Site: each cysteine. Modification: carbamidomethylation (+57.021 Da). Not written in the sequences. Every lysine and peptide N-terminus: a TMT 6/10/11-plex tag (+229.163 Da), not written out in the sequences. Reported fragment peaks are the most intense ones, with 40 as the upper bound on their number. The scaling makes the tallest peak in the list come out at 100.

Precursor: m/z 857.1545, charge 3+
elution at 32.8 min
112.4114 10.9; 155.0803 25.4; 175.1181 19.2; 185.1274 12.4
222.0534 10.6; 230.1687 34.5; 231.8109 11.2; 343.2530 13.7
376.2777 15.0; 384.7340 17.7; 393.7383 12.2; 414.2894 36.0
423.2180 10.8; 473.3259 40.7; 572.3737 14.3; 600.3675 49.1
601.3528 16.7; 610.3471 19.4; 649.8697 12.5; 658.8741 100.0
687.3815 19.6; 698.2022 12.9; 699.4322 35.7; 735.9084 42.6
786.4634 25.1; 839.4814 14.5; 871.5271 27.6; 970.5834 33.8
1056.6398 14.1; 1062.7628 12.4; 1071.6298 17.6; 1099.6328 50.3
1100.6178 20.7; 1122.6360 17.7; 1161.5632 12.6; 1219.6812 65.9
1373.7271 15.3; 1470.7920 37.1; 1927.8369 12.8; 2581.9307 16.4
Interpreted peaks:
175.1181  y1 +R
871.5271  y8
1122.6360  y11 +GGH
1219.6812  y12 +P
610.3471  y12++
658.8741  y13++ +P
687.3815  y14++ +G
1470.7920  y15 +P
735.9084  y15++
343.2530  b1 +L
414.2894  b2 +A
600.3675  b3 +W
699.4322  b4 +V
786.4634  b5 +S
970.5834  b7 +AL
1099.6328  b8 +E
649.8697  y13-H2O++
839.4814  b6-H2O
572.3737  a3
1071.6298  a8
155.0803  internal PG
185.1274  internal AL
230.1687  cleaved tag
ID: LAWVSALEPGPPGGHTLVQALAR, confident
Mods: only the fixed ones; Elemental formula: C115[13C]4H190N31[15N]O31; Calculated monoisotopic mass: 2568.4379 Da; Intensity explained: 73%; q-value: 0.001; Source protein: FIST C-domain domain-containing protein (RCJMB04_6j20, Q5ZLD9)

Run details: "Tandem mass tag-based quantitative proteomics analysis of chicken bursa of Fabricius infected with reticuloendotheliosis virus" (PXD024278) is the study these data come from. In terms of species, the sample is from Gallus gallus. Sample conditions: strain: specific-pathogen-free chicken; material: bursa of Fabricius; fraction: 8. Enzymatic digestion was performed using trypsin. Measured on Q Exactive Plus (HCD).